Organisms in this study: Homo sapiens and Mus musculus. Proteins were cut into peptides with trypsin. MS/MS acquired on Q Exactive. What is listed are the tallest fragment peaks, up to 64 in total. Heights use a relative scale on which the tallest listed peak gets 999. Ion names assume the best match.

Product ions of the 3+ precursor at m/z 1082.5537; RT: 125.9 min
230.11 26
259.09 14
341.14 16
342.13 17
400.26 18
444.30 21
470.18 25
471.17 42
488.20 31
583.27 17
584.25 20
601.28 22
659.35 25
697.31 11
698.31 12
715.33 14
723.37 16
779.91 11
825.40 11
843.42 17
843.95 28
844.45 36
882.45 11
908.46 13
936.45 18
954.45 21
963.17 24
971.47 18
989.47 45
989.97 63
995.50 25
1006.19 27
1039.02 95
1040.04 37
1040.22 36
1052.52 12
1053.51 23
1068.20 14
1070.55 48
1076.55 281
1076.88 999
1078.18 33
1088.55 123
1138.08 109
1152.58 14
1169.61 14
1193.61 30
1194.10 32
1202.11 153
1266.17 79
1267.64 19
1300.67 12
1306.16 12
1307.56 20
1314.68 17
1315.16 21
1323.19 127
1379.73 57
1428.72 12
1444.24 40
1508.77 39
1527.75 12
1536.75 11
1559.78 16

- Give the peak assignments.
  [(230.11, "b2"), (259.09, "internal-EE"), (341.14, "b3-H2O"), (342.13, "b3-NH3"), (400.26, "y6++"), (444.30, "y3"), (470.18, "b4-H2O"), (471.17, "b4-NH3"), (488.20, "b4"), (583.27, "b5-H2O"), (584.25, "b5-NH3"), (601.28, "b5"), (659.35, "y11++"), (697.31, "b6-H2O"), (698.31, "b6-NH3"), (715.33, "b6"), (723.37, "y12++"), (779.91, "y13++"), (825.40, "b7-H2O"), (843.42, "b7"), (843.95, "y14++"), (844.45, "y14++ isotope"), (908.46, "y15++"), (954.45, "b8-NH3"), (963.17, "y25+++"), (971.47, "b8"), (995.50, "y17++"), (1006.19, "y26+++"), (1039.02, "y18++"), (1052.52, "b9-H2O"), (1053.51, "b9-NH3"), (1070.55, "b9"), (1076.55, "precursor-H2O+++"), (1076.88, "precursor-NH3+++"), (1088.55, "y19++"), (1138.08, "y20++"), (1152.58, "b10-NH3"), (1169.61, "b10"), (1193.61, "y21-NH3++"), (1202.11, "y21++"), (1266.17, "y22++"), (1300.67, "y11-NH3"), (1314.68, "y23-NH3++"), (1323.19, "y23++"), (1379.73, "y24++"), (1428.72, "y12-NH3"), (1444.24, "y25++"), (1508.77, "y26++"), (1527.75, "b27-NH3++"), (1559.78, "b14")]

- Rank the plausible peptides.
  {"QTEELNKQVVSSSEQLQSCQAEIIELRR": "near certain, 99%"}